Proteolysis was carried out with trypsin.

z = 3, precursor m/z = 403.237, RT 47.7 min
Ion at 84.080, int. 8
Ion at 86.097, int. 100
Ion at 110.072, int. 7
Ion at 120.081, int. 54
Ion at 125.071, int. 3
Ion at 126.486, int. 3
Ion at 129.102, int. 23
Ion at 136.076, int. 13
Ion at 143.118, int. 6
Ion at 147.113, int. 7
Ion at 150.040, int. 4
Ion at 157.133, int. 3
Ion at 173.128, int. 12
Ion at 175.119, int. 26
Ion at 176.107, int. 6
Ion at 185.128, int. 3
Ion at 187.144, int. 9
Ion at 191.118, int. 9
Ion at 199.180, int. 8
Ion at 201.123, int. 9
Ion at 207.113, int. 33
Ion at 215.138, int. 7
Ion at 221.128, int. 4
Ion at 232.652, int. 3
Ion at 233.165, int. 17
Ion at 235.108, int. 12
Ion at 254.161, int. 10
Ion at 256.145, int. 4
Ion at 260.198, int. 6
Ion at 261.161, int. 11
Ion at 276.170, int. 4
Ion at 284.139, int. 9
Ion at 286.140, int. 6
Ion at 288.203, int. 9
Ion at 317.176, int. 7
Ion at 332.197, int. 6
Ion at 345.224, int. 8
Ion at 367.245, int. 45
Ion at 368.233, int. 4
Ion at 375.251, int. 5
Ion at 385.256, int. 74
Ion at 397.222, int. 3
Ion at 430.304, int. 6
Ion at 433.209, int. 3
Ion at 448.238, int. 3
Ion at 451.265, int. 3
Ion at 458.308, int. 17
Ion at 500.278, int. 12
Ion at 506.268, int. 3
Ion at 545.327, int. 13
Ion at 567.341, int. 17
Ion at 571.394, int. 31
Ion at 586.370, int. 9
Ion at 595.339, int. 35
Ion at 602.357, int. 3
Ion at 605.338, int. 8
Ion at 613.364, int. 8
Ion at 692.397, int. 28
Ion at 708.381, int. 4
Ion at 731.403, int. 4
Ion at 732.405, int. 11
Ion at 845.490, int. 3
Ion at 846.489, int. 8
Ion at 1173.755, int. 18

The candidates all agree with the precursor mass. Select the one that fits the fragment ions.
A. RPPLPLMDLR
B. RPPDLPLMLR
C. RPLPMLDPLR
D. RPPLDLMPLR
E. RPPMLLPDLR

Answer: C

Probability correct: 0.99
Assignments: 86.097 L/I immonium, 385.256 y3, 367.245 b3, 595.339 b5, 175.119 y1, 567.341 a5, 500.278 y4, 254.161 b2, 288.203 y2, 613.364 y5, 368.233 y3-NH3, 232.652 b4^2